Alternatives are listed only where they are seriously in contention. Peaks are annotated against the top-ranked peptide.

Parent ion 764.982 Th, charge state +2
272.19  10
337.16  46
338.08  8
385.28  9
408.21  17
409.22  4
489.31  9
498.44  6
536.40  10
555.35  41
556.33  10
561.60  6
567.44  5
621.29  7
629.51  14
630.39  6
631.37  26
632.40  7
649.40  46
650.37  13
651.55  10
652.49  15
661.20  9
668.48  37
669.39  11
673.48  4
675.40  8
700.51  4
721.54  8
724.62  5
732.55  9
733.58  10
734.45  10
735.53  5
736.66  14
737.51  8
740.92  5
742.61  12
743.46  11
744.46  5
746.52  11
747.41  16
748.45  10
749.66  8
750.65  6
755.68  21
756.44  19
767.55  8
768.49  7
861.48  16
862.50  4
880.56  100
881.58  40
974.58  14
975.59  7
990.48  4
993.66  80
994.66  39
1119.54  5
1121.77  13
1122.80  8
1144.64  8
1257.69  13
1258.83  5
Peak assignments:
* 272.19 = y_2 +PR
* 385.28 = y_3 +L
* 498.44 = y_4 +L
* 555.35 = y_5 +G
* 668.48 = y_6 +L
* 767.55 = y_7 +V
* 880.56 = y_8 +I
* 993.66 = y_9 +I
* 1121.77 = y_10 +K
* 561.60 = y_10++
* 661.20 = y_12++ +QA
* 337.16 = b_3 +[-17.0265]-QPQ
* 408.21 = b_4 +A
* 536.40 = b_5 +K
* 649.40 = b_6 +I
* 861.48 = b_8 +IV
* 974.58 = b_9 +L
* 1144.64 = b_11 +GL
* 1257.69 = b_12 +L
* 629.51 = b_12++
* 631.37 = b_6-H2O
* 621.29 = a_6
* 409.22 = b_4 isotope
* 556.33 = y_5 isotope
* 669.39 = y_6 isotope
* 862.50 = b_8 isotope
* 881.58 = y_8 isotope
* 975.59 = b_9 isotope
* 994.66 = y_9 isotope
* 1122.80 = y_10 isotope
* 1258.83 = b_12 isotope
Proposed peptide: [-17.0265]-QPQAKIIVLGLLPR
Confidence: almost certain
Modified residues: cyclisation to pyroglutamate on the N-terminus
Molecular formula: C72H125N19O17
Calculated monoisotopic mass: 1527.9501 Da
Matched intensity: 69%
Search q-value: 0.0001

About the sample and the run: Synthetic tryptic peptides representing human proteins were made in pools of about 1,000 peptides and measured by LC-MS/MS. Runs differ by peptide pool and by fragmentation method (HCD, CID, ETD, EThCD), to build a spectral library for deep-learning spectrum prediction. Recorded for this sample: run type: standard; material: synthetic tryptic peptide pool. Acquired on Orbitrap Fusion ETD with CID. Fragments were measured at unit resolution, so match them within 0.5 m/z. Material: synthetic peptides.